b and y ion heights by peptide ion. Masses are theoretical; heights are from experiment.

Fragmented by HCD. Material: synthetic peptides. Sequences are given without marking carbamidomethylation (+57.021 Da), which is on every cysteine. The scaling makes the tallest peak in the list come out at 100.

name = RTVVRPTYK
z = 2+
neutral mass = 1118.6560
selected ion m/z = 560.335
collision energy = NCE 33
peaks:
147.11 : 68 (y(1))
310.18 : 36 (y(2))
357.22 : 18 (b(3))
405.75 : 23 (b(7)^2)
487.28 : 68 (b(8)^2)
508.28 : 35 (y(4))
612.39 : 20 (b(5))
862.51 : 49 (y(7))
963.56 : 100 (y(8))
$$$$

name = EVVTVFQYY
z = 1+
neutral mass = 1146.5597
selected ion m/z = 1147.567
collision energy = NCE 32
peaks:
182.08 : 31 (y(1))
229.12 : 100 (b(2))
328.19 : 65 (b(3))
345.14 : 40 (y(2))
429.23 : 89 (b(4))
473.20 : 6 (y(3))
528.30 : 24 (b(5))
620.27 : 3 (y(4))
675.37 : 8 (b(6))
803.43 : 2 (b(7))
966.49 : 1 (b(8))
$$$$

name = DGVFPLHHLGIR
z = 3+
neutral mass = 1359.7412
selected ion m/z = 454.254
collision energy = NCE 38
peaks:
173.06 : 16 (b(2))
175.12 : 22 (y(1))
272.12 : 13 (b(3))
288.20 : 2 (y(2))
298.19 : 26 (y(5)^2)
345.22 : 27 (y(3))
366.72 : 67 (y(6)^2)
423.26 : 13 (y(7)^2)
458.31 : 49 (y(4))
471.79 : 34 (y(8)^2)
545.32 : 8 (y(9)^2)
595.37 : 100 (y(5))
732.43 : 53 (y(6))
845.51 : 25 (y(7))
942.56 : 11 (y(8))
1089.63 : 1 (y(9))
$$$$

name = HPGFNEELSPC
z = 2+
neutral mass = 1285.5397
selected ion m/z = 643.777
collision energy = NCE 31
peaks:
179.05 : 20 (y(1))
235.12 : 11 (b(2))
276.10 : 100 (y(2))
292.14 : 1 (b(3))
363.13 : 8 (y(3))
406.17 : 1 (b(7)^2)
439.21 : 1 (b(4))
553.25 : 1 (b(5))
682.29 : 2 (b(6))
811.34 : 4 (b(7))
924.42 : 5 (b(8))
1011.45 : 14 (b(9))
$$$$

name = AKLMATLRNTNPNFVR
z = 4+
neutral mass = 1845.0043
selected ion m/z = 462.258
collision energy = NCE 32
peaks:
175.12 : 34 (y(1))
200.14 : 37 (b(2))
211.13 : 2 (y(3)^2)
258.15 : 1 (b(5)^2)
274.19 : 27 (y(2))
313.22 : 18 (b(3))
316.68 : 100 (y(5)^2)
365.22 : 2 (b(7)^2)
367.55 : 1 (b(10)^3)
421.26 : 80 (y(3))
437.91 : 1 (b(12)^3)
443.27 : 11 (b(8)^2)
444.26 : 12 (b(4))
500.29 : 10 (b(9)^2)
515.30 : 10 (b(5))
535.30 : 70 (y(4))
550.82 : 32 (b(10)^2)
607.84 : 32 (b(11)^2)
615.84 : 2 (y(10)^2)
632.35 : 47 (y(5))
656.36 : 4 (b(12)^2)
666.36 : 2 (y(11)^2)
701.88 : 4 (y(12)^2)
713.39 : 1 (b(13)^2)
767.40 : 2 (y(13)^2)
$$$$